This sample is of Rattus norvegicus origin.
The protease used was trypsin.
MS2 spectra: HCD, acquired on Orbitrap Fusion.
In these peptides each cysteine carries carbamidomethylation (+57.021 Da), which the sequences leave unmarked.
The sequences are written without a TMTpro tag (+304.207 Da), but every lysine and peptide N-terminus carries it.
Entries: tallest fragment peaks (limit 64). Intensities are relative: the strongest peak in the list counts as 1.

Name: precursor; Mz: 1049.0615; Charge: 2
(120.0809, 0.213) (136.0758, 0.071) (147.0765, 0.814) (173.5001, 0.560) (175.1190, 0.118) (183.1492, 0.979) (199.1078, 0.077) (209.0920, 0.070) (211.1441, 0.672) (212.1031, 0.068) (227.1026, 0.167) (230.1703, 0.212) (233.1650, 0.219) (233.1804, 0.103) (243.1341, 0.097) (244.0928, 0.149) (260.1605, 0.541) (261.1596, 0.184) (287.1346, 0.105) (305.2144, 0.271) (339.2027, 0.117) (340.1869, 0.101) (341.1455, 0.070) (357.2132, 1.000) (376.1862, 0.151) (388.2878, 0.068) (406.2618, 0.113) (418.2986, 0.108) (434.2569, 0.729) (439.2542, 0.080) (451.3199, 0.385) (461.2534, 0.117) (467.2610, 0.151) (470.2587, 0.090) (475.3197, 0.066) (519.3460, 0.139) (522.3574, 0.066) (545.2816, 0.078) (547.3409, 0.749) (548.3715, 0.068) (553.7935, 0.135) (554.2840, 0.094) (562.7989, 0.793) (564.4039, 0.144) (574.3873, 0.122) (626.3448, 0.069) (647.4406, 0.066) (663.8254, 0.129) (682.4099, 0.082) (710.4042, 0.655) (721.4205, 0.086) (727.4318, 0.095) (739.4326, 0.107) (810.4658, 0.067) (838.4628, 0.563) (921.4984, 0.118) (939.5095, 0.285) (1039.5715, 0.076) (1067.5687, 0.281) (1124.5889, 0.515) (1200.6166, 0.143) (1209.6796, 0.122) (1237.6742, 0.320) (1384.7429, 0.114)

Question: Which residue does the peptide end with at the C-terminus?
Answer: Glutamine, i.e. Q.

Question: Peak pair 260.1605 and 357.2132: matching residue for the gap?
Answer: The gap is 97.0527, which matches proline (P), residue mass 97.0528.

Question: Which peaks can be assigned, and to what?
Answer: 120.0809 immonium F | 136.0758 immonium Y | 147.0765 y1 | 183.1492 internal PL-CO | 211.1441 internal PL | 233.1650 internal IF-CO | 243.1341 y2-NH3 | 244.0928 internal DQ | 260.1605 y2 | 261.1596 internal IF | 287.1346 internal TQG | 305.2144 tag ion | 339.2027 y3-H2O | 340.1869 y3-NH3 | 341.1455 internal DQP | 357.2132 y3 | 376.1862 internal FLD | 406.2618 a1 | 434.2569 b1 | 467.2610 y4-H2O | 519.3460 a2 | 547.3409 b2 | 682.4099 a3 | 710.4042 b3 | 810.4658 a4 | 838.4628 b4 | 921.4984 b5-H2O | 939.5095 b5 | 1039.5715 a6 | 1067.5687 b6 | 1124.5889 b7 | 1209.6796 a8 | 1237.6742 b8 | 1384.7429 b9

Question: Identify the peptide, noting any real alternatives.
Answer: EIYQTQGIFLDQPLQ, probability 99%

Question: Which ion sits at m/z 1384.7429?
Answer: m/z 1384.7429: b9, the first 9 residues (EIYQTQGIF), charge 1+.

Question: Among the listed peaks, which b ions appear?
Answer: b1, b2, b3, b4, b5, b6, b7, b8 and b9.

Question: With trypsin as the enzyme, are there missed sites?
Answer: No missed cleavages.

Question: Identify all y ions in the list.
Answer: y1, y2 and y3.